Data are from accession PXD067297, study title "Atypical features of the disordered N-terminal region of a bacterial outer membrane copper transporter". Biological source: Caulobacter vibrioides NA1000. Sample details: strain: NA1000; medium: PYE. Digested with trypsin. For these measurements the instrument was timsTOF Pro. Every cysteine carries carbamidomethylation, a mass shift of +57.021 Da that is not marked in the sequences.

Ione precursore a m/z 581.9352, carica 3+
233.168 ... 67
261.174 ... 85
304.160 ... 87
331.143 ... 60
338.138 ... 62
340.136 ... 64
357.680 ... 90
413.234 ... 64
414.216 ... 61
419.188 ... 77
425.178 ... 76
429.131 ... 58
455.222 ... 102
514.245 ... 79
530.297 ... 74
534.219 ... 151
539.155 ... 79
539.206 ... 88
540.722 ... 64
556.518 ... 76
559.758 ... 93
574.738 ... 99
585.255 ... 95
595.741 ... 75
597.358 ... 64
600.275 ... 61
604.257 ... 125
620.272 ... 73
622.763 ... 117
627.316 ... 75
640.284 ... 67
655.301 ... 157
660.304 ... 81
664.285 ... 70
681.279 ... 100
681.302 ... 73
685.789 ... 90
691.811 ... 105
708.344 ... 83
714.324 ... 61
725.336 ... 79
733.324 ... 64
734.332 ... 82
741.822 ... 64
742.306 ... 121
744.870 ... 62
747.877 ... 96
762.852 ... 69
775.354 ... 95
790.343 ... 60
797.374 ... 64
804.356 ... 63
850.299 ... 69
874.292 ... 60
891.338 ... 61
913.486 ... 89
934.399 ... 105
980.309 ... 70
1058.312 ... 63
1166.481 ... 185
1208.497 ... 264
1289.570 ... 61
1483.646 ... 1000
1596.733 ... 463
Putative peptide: FLLYHGENDAEHIGE
Match probability: 70%
What each peak is: y13 at 1483.65, b14 at 1596.73, y6 at 655.30, y11++ at 604.26, y4 at 455.22, y12++ at 685.79, y11-NH3++ at 595.74, a2 at 233.17, y13-H2O++ at 733.32, b11 at 1289.57, y14-NH3++ at 790.34